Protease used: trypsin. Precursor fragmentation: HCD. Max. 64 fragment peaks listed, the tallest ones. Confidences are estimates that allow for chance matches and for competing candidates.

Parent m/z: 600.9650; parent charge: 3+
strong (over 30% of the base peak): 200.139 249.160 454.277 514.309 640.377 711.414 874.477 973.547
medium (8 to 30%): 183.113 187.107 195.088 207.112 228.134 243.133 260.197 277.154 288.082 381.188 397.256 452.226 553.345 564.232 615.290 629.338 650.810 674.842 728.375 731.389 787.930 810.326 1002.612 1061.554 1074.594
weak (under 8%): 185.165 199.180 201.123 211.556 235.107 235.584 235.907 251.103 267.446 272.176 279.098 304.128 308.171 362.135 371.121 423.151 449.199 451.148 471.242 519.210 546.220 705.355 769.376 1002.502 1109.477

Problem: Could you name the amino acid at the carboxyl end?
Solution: K (lysine).

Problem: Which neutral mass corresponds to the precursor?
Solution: 1799.873 Da, where the mass equals 3 times (m/z − 1.00728).

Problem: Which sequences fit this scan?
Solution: YLGDDYTVYASVGHIK
Reliability: 99%

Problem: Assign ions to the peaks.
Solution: {"183.113": "internal TV-H2O", "187.107": "internal SV", "195.088": "internal GH", "201.123": "internal TV", "207.112": "internal YA-CO", "235.107": "internal YA", "249.160": "a2+", "251.103": "internal DY-CO", "260.197": "y2+", "277.154": "b2+", "279.098": "internal DY", "288.082": "internal GDD", "308.171": "internal GHI", "381.188": "internal SVGH", "397.256": "y3+", "449.199": "b4+", "451.148": "internal GDDY", "454.277": "y4+", "546.220": "b5-H2O+", "553.345": "y5+", "564.232": "b5+", "640.377": "y6+", "711.414": "y7+", "810.326": "b7-H2O+", "874.477": "y8+", "973.547": "y9+", "1074.594": "y10+"}

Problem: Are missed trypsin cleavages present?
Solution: No missed cleavages.

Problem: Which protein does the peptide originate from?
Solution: DNA topoisomerase 1 (topA, Q8KGB3), residues 30 to 45.